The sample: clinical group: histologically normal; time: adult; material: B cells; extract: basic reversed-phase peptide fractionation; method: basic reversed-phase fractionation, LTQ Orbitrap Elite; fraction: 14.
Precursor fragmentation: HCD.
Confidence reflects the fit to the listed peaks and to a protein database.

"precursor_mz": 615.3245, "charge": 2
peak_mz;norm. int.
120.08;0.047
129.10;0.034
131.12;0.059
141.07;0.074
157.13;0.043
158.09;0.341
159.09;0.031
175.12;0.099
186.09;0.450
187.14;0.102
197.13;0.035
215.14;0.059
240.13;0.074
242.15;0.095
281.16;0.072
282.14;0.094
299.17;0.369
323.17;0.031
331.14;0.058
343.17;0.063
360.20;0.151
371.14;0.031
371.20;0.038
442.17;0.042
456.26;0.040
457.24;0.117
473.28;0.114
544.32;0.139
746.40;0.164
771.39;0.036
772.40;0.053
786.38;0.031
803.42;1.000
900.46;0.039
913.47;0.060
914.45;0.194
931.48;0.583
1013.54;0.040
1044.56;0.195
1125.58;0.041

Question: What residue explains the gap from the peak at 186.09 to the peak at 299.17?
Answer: A residue mass of 113.08, that of leucine or isoleucine (L/I), matches the observed gap of 113.08.

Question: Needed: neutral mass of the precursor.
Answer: Take the m/z, subtract 1.00728, multiply what remains by 2, and you get 1228.634 Da.

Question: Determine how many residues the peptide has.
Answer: The peptide is 12 residues long.

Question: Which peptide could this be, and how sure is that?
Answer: NALQGMAAIGQR
Posterior probability: 0.99
Also possible: -

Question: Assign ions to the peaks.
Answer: 175.12 [y1], 360.20 [y3], 473.28 [y4], 544.32 [y5], 746.40 [y7], 803.42 [y8], 931.48 [y9], 1044.56 [y10], 186.09 [b2], 299.17 [b3], 343.17 [y3-NH3], 456.26 [y4-NH3], 786.38 [y8-NH3], 914.45 [y9-NH3], 281.16 [b3-H2O], 282.14 [b3-NH3], 158.09 [a2], 242.15 [int(LQ)], 331.14 [int(GMAA)]